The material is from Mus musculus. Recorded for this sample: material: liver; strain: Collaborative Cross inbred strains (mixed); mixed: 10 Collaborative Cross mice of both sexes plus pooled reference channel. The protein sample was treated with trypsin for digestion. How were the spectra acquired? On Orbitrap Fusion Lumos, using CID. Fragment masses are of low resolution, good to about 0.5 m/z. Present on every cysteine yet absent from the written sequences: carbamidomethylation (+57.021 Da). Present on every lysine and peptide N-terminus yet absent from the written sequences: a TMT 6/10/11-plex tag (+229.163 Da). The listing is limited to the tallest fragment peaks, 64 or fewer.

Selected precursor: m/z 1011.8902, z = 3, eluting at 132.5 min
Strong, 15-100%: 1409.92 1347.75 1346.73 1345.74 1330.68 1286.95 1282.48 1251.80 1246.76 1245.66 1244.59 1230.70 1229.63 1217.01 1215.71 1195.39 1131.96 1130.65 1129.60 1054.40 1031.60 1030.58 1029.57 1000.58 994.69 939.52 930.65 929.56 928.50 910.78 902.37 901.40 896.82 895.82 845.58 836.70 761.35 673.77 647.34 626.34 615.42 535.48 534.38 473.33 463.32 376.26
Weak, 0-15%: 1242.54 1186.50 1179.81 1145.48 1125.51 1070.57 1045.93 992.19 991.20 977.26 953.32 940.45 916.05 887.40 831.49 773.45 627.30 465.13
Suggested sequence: ALIVFGAEVDTPNDFGETPALIASK
Confidence in the match: confident
Other possibilities: none
Modified residues: only the fixed ones
Calculated mass: 3032.6476 Da
Precursor mass error: +0.4 ppm
Backbone bonds with an ion: 15 of 24
Protein match: 85/88 kDa calcium-independent phospholipase A2 (Pla2g6, P97819)
Protein's organism: Mus musculus
Labelled peaks:
376.26 → y1+
463.32 → y2+
534.38 → y3+
626.34 → b4+
647.34 → y4+
773.45 → b5+
831.49 → y6+
836.70 → b14++
895.82 → y15++
928.50 → y7+
929.56 → b16-H2O++
953.32 → y16++
1029.57 → y8+
1030.58 → b8+
1031.60 → b8+ isotope
1129.60 → b9+
1215.71 → y10+
1244.59 → b10+
1345.74 → b11+